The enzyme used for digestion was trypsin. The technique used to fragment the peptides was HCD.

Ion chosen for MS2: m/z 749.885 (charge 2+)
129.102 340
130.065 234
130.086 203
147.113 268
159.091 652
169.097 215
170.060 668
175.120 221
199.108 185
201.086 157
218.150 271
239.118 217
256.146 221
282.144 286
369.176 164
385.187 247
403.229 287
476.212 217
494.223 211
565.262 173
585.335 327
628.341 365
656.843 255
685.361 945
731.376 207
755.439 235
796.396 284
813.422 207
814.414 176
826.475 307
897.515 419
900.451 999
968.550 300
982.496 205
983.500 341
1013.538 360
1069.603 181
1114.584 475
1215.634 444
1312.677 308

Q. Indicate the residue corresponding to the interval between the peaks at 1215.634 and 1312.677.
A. The residue matching the gap of 97.043 is proline (P), residue mass 97.053.

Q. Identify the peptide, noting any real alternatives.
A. {"WPTTLSQGPQGQAK": 0.99}

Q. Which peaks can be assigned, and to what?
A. y1-H2O = 129.102 | y1-NH3 = 130.086 | y1 = 147.113 | immonium W = 159.091 | int(PT) = 199.108 | y2 = 218.150 | a2 = 256.146 | b3 = 385.187 | y4 = 403.229 | y6 = 628.341 | y13++ = 656.843 | y7 = 685.361 | b7-H2O = 796.396 | y8 = 813.422 | b7 = 814.414 | y9 = 900.451 | y10 = 1013.538 | y11 = 1114.584 | y12 = 1215.634 | y13 = 1312.677

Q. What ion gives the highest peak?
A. m/z 900.451 is labelled y9, which refers to the last 9 residues (SQGPQGQAK), charge 1+.